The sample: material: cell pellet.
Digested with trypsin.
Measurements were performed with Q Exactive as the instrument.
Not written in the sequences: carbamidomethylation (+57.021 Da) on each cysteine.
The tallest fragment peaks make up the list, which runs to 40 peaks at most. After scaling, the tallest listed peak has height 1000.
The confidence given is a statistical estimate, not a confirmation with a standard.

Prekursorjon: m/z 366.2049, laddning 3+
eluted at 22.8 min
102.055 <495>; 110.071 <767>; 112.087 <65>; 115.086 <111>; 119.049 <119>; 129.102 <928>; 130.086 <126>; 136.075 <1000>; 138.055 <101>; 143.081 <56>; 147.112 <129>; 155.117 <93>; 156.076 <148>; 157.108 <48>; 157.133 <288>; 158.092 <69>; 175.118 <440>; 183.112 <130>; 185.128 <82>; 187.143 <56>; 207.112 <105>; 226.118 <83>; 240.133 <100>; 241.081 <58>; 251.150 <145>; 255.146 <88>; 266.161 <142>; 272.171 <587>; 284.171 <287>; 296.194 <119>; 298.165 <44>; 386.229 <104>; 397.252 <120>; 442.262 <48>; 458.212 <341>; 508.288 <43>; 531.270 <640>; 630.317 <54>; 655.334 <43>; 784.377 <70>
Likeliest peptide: KALEEELHK (99%)
Mods: none
Chemical formula: C48H81N13O16
Theoretical neutral mass: 1095.5924 Da
Mass error: +0.4 ppm
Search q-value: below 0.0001
From protein: Selenium-dependent molybdenum hydroxylase 1 (HMPREF9195_00863, A0AA87NTT9)
Neutral mass: 1095.593 Da
Residues whose order the peaks leave open: K1-L3
Explained peaks:
102.055 <495> E immonium; 110.071 <767> H immonium; 112.087 <65> none; 115.086 <111> none; 119.049 <119> none; 129.102 <928> y1-H2O; 130.086 <126> y1-NH3; 136.075 <1000> none; 138.055 <101> none; 143.081 <56> none; 147.112 <129> y1; 155.117 <93> none; 156.076 <148> none; 157.108 <48> none; 157.133 <288> none; 158.092 <69> none; 175.118 <440> none; 183.112 <130> b2-NH3; 185.128 <82> none; 187.143 <56> none; 207.112 <105> none; 226.118 <83> none; 240.133 <100> none; 241.081 <58> none; 251.150 <145> none; 255.146 <88> none; 266.161 <142> y2-H2O; 272.171 <587> none; 284.171 <287> y2; 296.194 <119> b3-NH3; 298.165 <44> none; 386.229 <104> none; 397.252 <120> y3; 442.262 <48> b4; 458.212 <341> none; 508.288 <43> y4-H2O; 531.270 <640> none; 630.317 <54> none; 655.334 <43> y5; 784.377 <70> y6